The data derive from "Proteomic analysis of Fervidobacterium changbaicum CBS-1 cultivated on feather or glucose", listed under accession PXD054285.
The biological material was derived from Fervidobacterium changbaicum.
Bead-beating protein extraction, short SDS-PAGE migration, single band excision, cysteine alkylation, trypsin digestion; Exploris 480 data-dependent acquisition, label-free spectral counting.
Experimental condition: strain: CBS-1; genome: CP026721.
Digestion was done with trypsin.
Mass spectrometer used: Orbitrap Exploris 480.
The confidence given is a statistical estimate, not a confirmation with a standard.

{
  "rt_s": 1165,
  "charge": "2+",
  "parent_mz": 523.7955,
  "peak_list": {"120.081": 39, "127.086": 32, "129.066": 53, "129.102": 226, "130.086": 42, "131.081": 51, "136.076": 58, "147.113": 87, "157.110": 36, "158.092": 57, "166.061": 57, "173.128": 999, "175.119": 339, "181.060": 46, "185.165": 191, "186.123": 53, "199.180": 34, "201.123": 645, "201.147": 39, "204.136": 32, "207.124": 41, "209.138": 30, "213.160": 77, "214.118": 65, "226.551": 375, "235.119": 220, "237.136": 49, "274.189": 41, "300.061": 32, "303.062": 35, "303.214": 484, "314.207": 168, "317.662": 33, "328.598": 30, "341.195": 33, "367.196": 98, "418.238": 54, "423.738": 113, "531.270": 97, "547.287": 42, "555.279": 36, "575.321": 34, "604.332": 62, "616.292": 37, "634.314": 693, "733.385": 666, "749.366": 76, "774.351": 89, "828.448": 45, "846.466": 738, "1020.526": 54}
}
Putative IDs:
  SIIVSEDKR [0.99]
Mods: none; Chemical formula: C44H79N13O16; Monoisotopic mass: 1045.5768 Da; Explained intensity: 71%; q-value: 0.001; Protein match: peptidoglycan glycosyltransferase (CBS1_03150, A0ABX5QR04); Residues: 72-80; Organism: Fervidobacterium changbaicum; Observed mass: 1045.576 Da; Cleavage: one end was not made by the enzyme; Order taken from the database: S1-I2
Fragment annotation:
m/z 157.110: y1-H2O
m/z 158.092: y1-NH3
m/z 173.128: a2
m/z 175.119: y1
m/z 185.165: internal IV-CO
m/z 201.123: b2
m/z 213.160: internal IV
m/z 303.214: y2
m/z 314.207: b3
m/z 317.662: y5 2+
m/z 367.196: y6 2+
m/z 418.238: y3
m/z 423.738: y7 2+
m/z 547.287: y4
m/z 634.314: y5
m/z 733.385: y6
m/z 828.448: y7-H2O
m/z 846.466: y7